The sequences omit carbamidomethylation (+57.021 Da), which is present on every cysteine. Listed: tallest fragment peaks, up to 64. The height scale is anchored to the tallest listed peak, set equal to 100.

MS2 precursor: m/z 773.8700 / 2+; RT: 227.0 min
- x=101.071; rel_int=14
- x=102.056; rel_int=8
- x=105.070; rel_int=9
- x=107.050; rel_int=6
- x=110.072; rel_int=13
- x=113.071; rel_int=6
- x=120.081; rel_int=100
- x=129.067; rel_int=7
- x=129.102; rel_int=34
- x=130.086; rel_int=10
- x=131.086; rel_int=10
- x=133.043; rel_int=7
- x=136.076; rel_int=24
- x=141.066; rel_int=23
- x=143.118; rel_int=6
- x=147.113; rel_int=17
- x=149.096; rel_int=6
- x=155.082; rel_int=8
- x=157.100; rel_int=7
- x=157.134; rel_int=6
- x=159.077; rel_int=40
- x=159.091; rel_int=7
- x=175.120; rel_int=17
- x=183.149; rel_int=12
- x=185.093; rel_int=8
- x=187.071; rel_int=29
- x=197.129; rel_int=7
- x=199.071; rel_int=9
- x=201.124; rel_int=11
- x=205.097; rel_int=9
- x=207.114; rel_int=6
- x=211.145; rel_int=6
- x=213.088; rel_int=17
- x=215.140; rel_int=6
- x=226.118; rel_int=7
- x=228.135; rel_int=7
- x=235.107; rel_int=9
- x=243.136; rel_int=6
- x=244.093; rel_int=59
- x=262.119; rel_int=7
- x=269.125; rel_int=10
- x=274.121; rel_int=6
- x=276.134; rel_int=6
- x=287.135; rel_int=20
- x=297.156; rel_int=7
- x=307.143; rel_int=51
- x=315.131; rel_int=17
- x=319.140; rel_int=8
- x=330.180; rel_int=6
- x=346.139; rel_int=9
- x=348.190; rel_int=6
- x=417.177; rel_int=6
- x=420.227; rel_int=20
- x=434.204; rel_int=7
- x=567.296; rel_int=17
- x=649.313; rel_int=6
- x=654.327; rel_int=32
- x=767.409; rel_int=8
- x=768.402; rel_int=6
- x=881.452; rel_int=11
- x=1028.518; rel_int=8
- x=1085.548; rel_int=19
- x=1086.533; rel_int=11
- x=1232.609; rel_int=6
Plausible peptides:
1) N[Deamidated]AGAFGFNISFLCK [firm]
Modified residues: deamidation on N1; Calculated monoisotopic mass: 1545.7286 Da; Share of listed intensity explained: 67%; Protein match: Protein diaphanous homolog 1 (DIAPH1, O60610); Residues: 993-1006; Organism: Homo sapiens; Residues whose order the peaks leave open: N1-A2
What each peak is:
* 147.113 = y1
* 307.143 = y2
* 420.227 = y3
* 567.296 = y4
* 654.327 = y5
* 767.409 = y6
* 881.452 = y7
* 1028.518 = y8
* 1085.548 = y9
* 1232.609 = y10
* 187.071 = b2
* 244.093 = b3
* 315.131 = b4
* 129.102 = y1-H2O
* 130.086 = y1-NH3
* 159.077 = a2
* 287.135 = a4
* 101.071 = int. AG-CO
* 129.067 = int. AG
* 201.124 = int. IS
* 205.097 = int. FG
* 207.114 = int. SF-CO
* 228.135 = int. NI
* 235.107 = int. SF
* 262.119 = int. FN
* 274.121 = int. LC
* 276.134 = int. GAF
* 319.140 = int. GFN
* 330.180 = int. ISF-H2O
* 348.190 = int. ISF
* 120.081 = F immonium
* 133.043 = C(cam) immonium

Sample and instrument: The material is from Homo sapiens. Digest: trypsin. Fragmented using HCD.